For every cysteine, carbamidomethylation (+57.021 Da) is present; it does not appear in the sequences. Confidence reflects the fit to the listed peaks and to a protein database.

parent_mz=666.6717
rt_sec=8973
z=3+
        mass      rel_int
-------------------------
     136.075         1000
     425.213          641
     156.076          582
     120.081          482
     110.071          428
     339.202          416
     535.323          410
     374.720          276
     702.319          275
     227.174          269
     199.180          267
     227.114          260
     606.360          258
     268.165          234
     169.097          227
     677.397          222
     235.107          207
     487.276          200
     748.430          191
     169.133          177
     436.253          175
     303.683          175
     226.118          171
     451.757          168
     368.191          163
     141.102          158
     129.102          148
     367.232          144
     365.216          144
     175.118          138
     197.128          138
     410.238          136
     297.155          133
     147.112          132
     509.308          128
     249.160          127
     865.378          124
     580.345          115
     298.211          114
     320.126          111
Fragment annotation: 136.08 imm. Y | 425.21 y4 | 156.08 y1 | 110.07 imm. H | 339.20 int APVA | 535.32 b6 | 702.32 y7 | 227.11 y2 | 606.36 b7 | 268.17 int APV | 169.10 b2 | 677.40 b8 | 235.11 int AY | 748.43 b9 | 169.13 int PV-CO | 436.25 b5 | 141.10 a2 | 367.23 int PVAV | 365.22 b4 | 197.13 int PV | 509.31 int PVAVAA | 865.38 y8
Candidate peptides:
1) PAPVAVAAAATAAAYGGYPTAH: confident, 99%
Calculated mass: 1997.0007 Da | Explained intensity: 66% | Backbone bonds with an ion: 12 of 21 | Taxon: Homo sapiens | Residues the ladder does not order: P1-A2, P3-V4, A10-A14, G16-Y18, P19-T20

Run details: The sample was sourced from Homo sapiens. Experimental condition: strain: HUVEC (primary human umbilical vein endothelial cells); material: endothelial cells; treatment: interleukin 1-beta; extract: nuclear protein fraction; method: label-free DDA, Q Exactive. Frag. method: HCD.